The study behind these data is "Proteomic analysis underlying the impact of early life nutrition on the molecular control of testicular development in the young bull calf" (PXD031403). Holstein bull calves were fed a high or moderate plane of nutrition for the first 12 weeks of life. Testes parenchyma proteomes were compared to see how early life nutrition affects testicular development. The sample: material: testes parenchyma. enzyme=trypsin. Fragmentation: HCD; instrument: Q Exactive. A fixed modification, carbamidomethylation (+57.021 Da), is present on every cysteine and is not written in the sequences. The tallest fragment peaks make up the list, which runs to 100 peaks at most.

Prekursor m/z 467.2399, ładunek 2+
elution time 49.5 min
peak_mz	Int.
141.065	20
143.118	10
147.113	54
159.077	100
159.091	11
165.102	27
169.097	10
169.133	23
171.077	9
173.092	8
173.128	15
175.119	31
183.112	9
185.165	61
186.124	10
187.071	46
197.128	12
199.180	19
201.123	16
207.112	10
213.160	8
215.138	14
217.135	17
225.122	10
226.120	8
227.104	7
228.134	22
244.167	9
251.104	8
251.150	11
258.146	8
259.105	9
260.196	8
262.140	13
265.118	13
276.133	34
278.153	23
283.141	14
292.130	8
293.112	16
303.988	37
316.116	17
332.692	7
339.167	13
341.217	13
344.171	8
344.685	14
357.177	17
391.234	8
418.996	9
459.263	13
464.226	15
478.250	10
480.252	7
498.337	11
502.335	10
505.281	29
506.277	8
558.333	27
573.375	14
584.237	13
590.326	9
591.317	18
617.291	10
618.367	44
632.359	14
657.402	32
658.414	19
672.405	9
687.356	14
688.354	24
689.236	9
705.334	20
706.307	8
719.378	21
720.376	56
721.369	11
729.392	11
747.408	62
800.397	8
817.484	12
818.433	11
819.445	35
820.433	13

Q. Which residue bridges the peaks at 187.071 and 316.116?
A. The separation is 129.045, consistent with glutamate (E) at residue mass 129.043.

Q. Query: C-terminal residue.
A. K, that is, lysine.

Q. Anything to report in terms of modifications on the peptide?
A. No, nothing to report.

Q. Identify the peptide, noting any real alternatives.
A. DAELNIMK
Match confidence: 0.99
Could also be: n/a

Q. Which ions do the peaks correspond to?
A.
147.113: y1
159.077: a2
187.071: b2
278.153: y2
316.116: b3
339.167: int ELN-18
341.217: int LNI
357.177: int ELN
391.234: y3
505.281: y4
618.367: y5
729.392: y6-18
747.408: y6

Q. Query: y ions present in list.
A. y1, y2, y3, y4, y5 and y6.